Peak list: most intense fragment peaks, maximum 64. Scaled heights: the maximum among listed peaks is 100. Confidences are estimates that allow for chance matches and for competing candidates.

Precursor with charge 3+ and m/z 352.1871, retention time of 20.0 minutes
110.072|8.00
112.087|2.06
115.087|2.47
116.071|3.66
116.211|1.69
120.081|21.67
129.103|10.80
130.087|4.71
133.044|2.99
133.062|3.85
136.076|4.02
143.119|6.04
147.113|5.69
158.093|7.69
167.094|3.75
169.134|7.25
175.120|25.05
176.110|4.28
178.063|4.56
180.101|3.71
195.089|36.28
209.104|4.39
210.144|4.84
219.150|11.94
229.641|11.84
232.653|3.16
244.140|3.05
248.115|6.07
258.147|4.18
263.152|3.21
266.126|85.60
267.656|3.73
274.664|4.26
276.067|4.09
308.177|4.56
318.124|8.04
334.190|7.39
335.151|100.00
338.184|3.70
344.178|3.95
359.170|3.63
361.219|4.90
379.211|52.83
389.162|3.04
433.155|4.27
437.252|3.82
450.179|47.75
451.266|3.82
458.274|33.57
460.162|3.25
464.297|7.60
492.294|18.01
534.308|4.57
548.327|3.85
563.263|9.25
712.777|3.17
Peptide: GHALLIDC[Carbamidomethyl]R 99%
Modifications: carbamidomethylation on C8; Bond coverage: 7 of 8; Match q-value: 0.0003; Source protein: Galactokinase (GALK1, P51570); Taxon: Homo sapiens; Residues the ladder does not order: G1-H2
Fragment matches:
m/z 110.072: imm H
m/z 112.087: imm R-NH3
m/z 133.044: imm C(cam)
m/z 158.093: y1-NH3
m/z 167.094: a2
m/z 175.120: y1
m/z 195.089: b2
m/z 209.104: internal HA
m/z 248.115: b3-H2O
m/z 266.126: b3
m/z 276.067: internal DC[Carbamidomethyl]
m/z 318.124: y2-NH3
m/z 335.151: y2
m/z 379.211: b4
m/z 433.155: y3-NH3
m/z 450.179: y3
m/z 464.297: a5
m/z 492.294: b5
m/z 563.263: y4

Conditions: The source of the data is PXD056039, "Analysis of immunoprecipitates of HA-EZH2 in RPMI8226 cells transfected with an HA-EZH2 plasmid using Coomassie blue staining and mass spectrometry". Species sampled: Homo sapiens. Enzyme: trypsin. The spectra come from LTQ Orbitrap, and fragmentation was by HCD.